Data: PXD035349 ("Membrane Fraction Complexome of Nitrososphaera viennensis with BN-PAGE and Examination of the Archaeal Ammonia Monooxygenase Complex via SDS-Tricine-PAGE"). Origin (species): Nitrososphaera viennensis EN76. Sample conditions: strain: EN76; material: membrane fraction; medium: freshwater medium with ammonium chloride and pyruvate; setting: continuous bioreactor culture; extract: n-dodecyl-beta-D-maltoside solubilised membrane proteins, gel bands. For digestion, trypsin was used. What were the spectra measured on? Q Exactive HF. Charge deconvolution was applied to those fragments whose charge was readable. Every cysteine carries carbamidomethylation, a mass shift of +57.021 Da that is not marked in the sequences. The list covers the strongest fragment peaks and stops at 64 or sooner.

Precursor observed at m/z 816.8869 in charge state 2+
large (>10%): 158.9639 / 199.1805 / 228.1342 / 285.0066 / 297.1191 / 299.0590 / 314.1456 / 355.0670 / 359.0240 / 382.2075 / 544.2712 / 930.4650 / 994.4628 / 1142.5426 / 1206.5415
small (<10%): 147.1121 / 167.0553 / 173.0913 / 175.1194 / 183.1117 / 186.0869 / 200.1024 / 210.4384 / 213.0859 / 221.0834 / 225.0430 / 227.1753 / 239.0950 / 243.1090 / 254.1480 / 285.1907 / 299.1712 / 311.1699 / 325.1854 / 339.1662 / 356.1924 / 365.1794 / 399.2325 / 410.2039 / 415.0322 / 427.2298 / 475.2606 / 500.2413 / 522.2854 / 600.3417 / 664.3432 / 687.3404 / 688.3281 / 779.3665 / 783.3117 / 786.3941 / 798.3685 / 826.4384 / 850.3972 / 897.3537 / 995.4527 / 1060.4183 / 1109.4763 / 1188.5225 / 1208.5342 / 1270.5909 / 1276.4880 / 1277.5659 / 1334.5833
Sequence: LNAGAPDGSADSM[+15.9949]AALR
Reliability: 0.99
Mods: oxidation on M13 | Protein match: Uncharacterized protein (NVIE_014250, A0A060HK41) | Protein's organism: Nitrososphaera viennensis | Stretches of unproven order: L1-N2, G8-S9, S12-L16
Peaks accounted for:
175.1194: y1
200.1024: internal AGA
228.1342: b2
243.1090: internal NAG
299.1712: b3
314.1456: internal NAGA
339.1662: b4-NH3
356.1924: b4
399.2325: a5
410.2039: b5-NH3
427.2298: b5
600.3417: y6-CH4SO
664.3432: y6
779.3665: y7
850.3972: y8
930.4650: y10-CH4SO
994.4628: y10
1109.4763: y11
1142.5426: y12-CH4SO
1188.5225: y12-H2O
1206.5415: y12
1277.5659: y13
1334.5833: y14